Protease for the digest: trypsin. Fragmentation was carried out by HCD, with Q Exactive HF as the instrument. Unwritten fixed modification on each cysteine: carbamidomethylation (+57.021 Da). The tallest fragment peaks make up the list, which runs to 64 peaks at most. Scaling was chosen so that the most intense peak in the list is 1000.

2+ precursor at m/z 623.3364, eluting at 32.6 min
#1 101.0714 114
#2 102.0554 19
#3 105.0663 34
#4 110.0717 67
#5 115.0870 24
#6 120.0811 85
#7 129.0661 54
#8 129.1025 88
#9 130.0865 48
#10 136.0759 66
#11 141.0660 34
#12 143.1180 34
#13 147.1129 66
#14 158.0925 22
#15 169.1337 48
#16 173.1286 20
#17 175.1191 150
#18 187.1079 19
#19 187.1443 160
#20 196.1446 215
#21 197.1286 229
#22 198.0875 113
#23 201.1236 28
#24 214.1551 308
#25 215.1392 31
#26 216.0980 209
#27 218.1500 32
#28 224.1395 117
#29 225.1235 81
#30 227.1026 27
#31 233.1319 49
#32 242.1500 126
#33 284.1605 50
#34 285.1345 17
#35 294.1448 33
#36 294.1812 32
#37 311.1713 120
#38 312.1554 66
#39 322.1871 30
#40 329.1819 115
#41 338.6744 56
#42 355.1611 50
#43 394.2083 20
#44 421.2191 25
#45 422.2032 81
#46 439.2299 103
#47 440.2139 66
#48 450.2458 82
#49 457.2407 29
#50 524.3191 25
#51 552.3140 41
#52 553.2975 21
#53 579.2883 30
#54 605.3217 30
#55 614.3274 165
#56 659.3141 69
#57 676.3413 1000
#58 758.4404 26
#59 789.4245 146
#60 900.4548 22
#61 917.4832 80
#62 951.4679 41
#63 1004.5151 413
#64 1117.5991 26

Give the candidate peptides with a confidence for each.
QLSQIPEQFR - very strong

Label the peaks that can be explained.
a1: 101.0714
imm E: 102.0554
imm F: 120.0811
y1-NH3: 158.0925
internal-LS-CO: 173.1286
y1: 175.1191
internal-SQ-H2O: 198.0875
internal-LS: 201.1236
a2: 214.1551
internal-SQ: 216.0980
b2-H2O: 224.1395
b2-NH3: 225.1235
internal-PE: 227.1026
b2: 242.1500
b3-H2O: 311.1713
b3-NH3: 312.1554
y2: 322.1871
b3: 329.1819
y5++: 338.6744
internal-PEQ: 355.1611
b4-H2O: 439.2299
b4-NH3: 440.2139
y3: 450.2458
b4: 457.2407
b5-H2O: 552.3140
b5-NH3: 553.2975
y4: 579.2883
p-H2O++: 614.3274
y5-NH3: 659.3141
y5: 676.3413
y6: 789.4245
y7-NH3: 900.4548
y7: 917.4832
y8: 1004.5151
y9: 1117.5991

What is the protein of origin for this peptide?
Avenin-like b1 (AVNLB, Q2A783, Triticum aestivum), residues 203 to 212; number of other genes with the same peptide: 32.

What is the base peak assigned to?
Identity of m/z 676.3413: y5 - the last 5 residues (PEQFR), charge 1+.